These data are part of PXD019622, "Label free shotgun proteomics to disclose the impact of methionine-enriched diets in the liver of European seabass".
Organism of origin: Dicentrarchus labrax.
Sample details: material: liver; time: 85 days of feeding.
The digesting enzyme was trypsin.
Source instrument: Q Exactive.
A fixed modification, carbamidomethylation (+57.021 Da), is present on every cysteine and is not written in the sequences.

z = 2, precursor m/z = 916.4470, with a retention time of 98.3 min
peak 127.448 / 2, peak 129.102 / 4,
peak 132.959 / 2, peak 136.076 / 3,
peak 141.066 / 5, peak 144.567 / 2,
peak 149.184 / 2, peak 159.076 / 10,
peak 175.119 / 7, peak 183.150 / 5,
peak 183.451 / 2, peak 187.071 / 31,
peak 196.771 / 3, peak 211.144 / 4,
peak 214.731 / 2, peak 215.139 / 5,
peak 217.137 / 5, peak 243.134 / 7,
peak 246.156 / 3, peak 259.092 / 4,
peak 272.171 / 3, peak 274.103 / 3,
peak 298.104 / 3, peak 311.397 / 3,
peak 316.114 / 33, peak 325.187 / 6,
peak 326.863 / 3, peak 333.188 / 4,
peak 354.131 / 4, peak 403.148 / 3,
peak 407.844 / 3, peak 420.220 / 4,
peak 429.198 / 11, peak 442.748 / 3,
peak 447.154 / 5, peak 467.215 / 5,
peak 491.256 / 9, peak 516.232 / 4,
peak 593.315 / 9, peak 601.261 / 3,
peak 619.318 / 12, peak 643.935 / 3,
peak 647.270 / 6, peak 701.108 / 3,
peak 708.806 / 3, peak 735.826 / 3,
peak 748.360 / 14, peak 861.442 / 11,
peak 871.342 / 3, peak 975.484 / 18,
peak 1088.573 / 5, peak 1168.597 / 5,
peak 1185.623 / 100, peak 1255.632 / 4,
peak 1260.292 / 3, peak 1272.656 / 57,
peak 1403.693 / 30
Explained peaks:
175.119  y1
246.156  y2
333.188  y3
420.220  y4
491.256  y5
619.318  y6
748.360  y7
861.442  y8
975.484  y9
1088.573  y10
1185.623  y11
593.315  y11++
1272.656  y12
1403.693  y13
187.071  b2
316.114  b3
429.198  b4
647.270  b6
1168.597  y11-NH3
1255.632  y12-NH3
298.104  b3-H2O
159.076  a2
183.150  int PL-CO
211.144  int PL
215.139  int EL-CO
243.134  int EL
259.092  int EE
325.187  int PLN
Best match: GEELMSPLNLEQASSAR
Probability correct: 99%
Modified residues: none
Elemental formula: C75H126N22O29S
Theoretical neutral mass: 1830.8782 Da
Precursor mass error: +0.7 ppm
Intensity explained: 82%
Cleavages seen: 15 of 16
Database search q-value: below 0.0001
Species: Dicentrarchus labrax